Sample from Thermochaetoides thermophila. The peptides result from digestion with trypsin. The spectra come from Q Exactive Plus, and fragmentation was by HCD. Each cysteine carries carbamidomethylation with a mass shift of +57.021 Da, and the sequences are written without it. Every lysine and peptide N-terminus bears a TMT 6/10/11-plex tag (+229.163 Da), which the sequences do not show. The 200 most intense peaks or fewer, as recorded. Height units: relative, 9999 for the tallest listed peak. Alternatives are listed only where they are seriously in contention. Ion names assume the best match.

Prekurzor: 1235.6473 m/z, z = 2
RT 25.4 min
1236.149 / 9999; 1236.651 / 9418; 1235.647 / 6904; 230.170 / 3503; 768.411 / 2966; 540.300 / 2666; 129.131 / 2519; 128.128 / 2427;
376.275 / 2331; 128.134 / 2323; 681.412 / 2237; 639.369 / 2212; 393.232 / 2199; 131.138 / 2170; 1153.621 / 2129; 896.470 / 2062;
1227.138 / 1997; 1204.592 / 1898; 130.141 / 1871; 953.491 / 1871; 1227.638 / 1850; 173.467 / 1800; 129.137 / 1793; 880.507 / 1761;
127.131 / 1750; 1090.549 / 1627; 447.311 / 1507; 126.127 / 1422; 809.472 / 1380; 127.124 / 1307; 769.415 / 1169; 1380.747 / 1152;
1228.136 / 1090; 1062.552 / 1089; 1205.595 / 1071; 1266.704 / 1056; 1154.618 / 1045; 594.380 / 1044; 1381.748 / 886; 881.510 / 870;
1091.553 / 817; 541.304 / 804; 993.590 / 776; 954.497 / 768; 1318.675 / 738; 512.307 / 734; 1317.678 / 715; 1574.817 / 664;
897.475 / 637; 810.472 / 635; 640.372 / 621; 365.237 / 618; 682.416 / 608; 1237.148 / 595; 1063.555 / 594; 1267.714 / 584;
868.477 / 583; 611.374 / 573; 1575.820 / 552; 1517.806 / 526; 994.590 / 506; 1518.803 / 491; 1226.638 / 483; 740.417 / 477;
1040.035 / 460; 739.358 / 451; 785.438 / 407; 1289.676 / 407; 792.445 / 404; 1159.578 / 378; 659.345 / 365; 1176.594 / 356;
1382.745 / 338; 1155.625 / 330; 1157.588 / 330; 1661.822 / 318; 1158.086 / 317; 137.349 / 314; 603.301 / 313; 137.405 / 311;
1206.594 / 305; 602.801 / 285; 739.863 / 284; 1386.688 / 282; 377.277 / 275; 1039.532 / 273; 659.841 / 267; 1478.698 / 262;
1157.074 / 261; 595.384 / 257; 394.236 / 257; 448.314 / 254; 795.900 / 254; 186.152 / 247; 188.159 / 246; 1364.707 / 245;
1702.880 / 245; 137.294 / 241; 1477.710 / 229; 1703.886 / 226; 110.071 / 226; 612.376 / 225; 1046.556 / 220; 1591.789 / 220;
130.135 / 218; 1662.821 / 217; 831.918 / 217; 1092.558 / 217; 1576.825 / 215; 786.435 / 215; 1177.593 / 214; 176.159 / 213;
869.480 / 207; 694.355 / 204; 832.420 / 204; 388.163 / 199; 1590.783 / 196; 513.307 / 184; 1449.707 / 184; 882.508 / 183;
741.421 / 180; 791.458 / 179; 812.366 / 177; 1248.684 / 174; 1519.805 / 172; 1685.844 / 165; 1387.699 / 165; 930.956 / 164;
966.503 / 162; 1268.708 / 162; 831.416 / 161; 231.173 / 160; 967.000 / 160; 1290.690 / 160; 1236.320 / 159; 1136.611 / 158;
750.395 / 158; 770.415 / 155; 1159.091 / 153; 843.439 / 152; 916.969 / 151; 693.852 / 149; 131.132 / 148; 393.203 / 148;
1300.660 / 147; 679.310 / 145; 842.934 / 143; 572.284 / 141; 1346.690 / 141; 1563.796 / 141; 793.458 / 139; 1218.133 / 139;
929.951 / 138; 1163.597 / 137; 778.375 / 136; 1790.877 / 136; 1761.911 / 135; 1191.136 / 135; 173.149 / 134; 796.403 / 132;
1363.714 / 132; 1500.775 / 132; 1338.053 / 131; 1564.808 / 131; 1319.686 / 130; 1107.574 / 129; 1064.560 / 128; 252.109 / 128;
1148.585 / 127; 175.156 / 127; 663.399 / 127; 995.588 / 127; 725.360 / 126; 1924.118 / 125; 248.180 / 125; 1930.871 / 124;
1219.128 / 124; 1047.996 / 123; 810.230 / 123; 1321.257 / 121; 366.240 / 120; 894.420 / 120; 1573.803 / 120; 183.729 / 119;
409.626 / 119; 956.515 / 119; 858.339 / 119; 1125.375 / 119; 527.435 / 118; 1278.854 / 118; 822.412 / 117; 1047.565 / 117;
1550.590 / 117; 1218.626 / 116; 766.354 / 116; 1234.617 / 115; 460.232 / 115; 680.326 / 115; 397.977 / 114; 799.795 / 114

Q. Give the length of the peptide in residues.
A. It contains 17 residues.

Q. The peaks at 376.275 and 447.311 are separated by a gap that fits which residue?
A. Observed 71.036, residue mass 71.037, matched to alanine (A).

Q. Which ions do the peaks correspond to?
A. {"376.28": "y1 +K", "447.31": "y2 +A", "594.38": "y3 +F", "681.41": "y4 +S", "809.47": "y5 +Q", "880.51": "y6 +A", "993.59": "y7 +L", "1153.62": "y8 +C", "1266.70": "y9 +I", "1380.75": "y10 +N", "1517.81": "y11 +H", "1574.82": "y12 +G", "1702.88": "y13 +Q", "1039.53": "y16++ +FVE", "393.23": "b1 +Y", "540.30": "b2 +F", "639.37": "b3 +V", "768.41": "b4 +E", "896.47": "b5 +Q", "953.49": "b6 +G", "1090.55": "b7 +H", "1204.59": "b8 +N", "602.80": "b8++", "1317.68": "b9 +I", "659.35": "b9++", "1477.71": "b10 +C", "739.36": "b10++", "1590.78": "b11 +L", "795.90": "b11++", "1661.82": "b12 +A", "831.42": "b12++", "663.40": "y4-H2O", "791.46": "y5-H2O", "792.45": "y5-NH3", "1248.68": "y9-H2O", "1363.71": "y10-NH3", "1500.78": "y11-NH3", "1685.84": "y13-NH3", "842.93": "y13-H2O++", "750.40": "b4-H2O", "1300.66": "b9-NH3", "822.41": "b12-H2O++", "929.95": "b14-H2O++", "365.24": "a1", "512.31": "a2", "611.37": "a3", "740.42": "a4", "868.48": "a5", "1062.55": "a7", "1176.59": "a8", "1289.68": "a9", "1449.71": "a10", "1226.64": "p-H2O++", "1227.14": "p-NH3++", "1235.65": "p++", "252.11": "internal HN", "388.16": "internal NIC", "110.07": "immonium H", "230.17": "whole tag", "126.13": "reporter", "127.12": "reporter", "127.13": "reporter", "128.13": "reporter", "128.13": "reporter", "129.13": "reporter", "129.14": "reporter", "130.14": "reporter", "130.14": "reporter", "131.13": "reporter", "131.14": "reporter", "231.17": "whole tag isotope", "366.24": "a1 isotope", "377.28": "y1 isotope", "394.24": "b1 isotope", "448.31": "y2 isotope", "513.31": "a2 isotope", "541.30": "b2 isotope", "595.38": "y3 isotope", "603.30": "b8++ isotope", "612.38": "a3 isotope", "640.37": "b3 isotope", "659.84": "b9++ isotope", "682.42": "y4 isotope", "739.86": "b10++ isotope", "741.42": "a4 isotope", "769.42": "b4 isotope", "770.42": "b4 2nd isotope", "796.40": "b11++ isotope", "810.47": "y5 isotope", "831.92": "b12++ isotope", "832.42": "b12++ 2nd isotope", "843.44": "y13-H2O++ isotope", "869.48": "a5 isotope", "881.51": "y6 isotope", "882.51": "y6 2nd isotope", "897.48": "b5 isotope", "954.50": "b6 isotope", "994.59": "y7 isotope", "995.59": "y7 2nd isotope", "1040.04": "y16++ isotope", "1063.56": "a7 isotope", "1064.56": "a7 2nd isotope", "1091.55": "b7 isotope", "1092.56": "b7 2nd isotope", "1154.62": "y8 isotope", "1155.63": "y8 2nd isotope", "1177.59": "a8 isotope", "1205.60": "b8 isotope", "1206.59": "b8 2nd isotope", "1227.64": "p-NH3++ isotope", "1228.14": "p-NH3++ 2nd isotope", "1236.15": "p++ isotope", "1236.65": "p++ 2nd isotope", "1237.15": "p++ 3rd isotope", "1267.71": "y9 isotope", "1268.71": "y9 2nd isotope", "1290.69": "a9 isotope", "1318.68": "b9 isotope", "1319.69": "b9 2nd isotope", "1381.75": "y10 isotope", "1382.75": "y10 2nd isotope", "1518.80": "y11 isotope", "1519.81": "y11 2nd isotope", "1575.82": "y12 isotope", "1576.83": "y12 2nd isotope", "1591.79": "b11 isotope", "1662.82": "b12 isotope", "1703.89": "y13 isotope"}

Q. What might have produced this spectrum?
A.
1. YFVEQGHNICLAQSFAK | firm

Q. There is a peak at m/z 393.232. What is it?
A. m/z 393.232 corresponds to b1, i.e. the first residue (Y), charge 1+.

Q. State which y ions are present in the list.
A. y1, y2, y3, y4, y5, y6, y7, y8, y9, y10, y11, y12, y13 and y16.